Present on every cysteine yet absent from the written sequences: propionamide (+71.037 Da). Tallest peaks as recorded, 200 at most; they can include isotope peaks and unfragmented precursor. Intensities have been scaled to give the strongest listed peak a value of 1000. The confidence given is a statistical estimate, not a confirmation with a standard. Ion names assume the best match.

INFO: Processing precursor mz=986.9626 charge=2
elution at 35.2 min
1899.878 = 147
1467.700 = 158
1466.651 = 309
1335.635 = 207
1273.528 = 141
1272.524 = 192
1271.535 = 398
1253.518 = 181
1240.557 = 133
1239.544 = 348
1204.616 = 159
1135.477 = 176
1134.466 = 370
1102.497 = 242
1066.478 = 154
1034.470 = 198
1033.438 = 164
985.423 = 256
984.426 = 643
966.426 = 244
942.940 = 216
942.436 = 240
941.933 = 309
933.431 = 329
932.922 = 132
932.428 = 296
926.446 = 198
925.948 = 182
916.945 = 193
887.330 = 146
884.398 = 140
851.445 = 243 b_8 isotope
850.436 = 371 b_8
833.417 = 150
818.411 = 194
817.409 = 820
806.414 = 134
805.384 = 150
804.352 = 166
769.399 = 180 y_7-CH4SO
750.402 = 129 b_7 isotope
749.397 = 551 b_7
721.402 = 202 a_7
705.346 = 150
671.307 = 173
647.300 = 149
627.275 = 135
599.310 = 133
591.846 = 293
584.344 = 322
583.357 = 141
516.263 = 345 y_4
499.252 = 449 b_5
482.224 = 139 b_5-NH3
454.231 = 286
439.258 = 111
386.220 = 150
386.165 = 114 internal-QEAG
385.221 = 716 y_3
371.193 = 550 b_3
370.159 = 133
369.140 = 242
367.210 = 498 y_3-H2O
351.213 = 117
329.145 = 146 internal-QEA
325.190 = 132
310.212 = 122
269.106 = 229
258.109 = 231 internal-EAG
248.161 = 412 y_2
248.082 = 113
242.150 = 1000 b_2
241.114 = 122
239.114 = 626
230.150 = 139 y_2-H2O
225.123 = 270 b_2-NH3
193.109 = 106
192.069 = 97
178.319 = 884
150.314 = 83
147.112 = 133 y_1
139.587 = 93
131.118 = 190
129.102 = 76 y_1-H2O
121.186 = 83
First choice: LQEAGIHTCN[+0.9840]GLM[+15.9949]MHTK with an M+1 precursor, probability 90%
Modified residues: deamidation on N10 and oxidation on M13; Chemical formula: C81H134N24O27S3; Observed mass: 1971.911 Da (M+1 peak); Stretches of unproven order: L1-Q2, A4-G5, I6-H7, C9-M13

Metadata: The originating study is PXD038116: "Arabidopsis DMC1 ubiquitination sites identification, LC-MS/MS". Conditions of this sample: organism: Arabidopsis thaliana; material: recombinant DMC1 protein purified from Escherichia coli; treatment: in vitro ubiquitination assay. Proteolytic enzyme: trypsin. Tandem mass spectra were obtained on Orbitrap Fusion Lumos.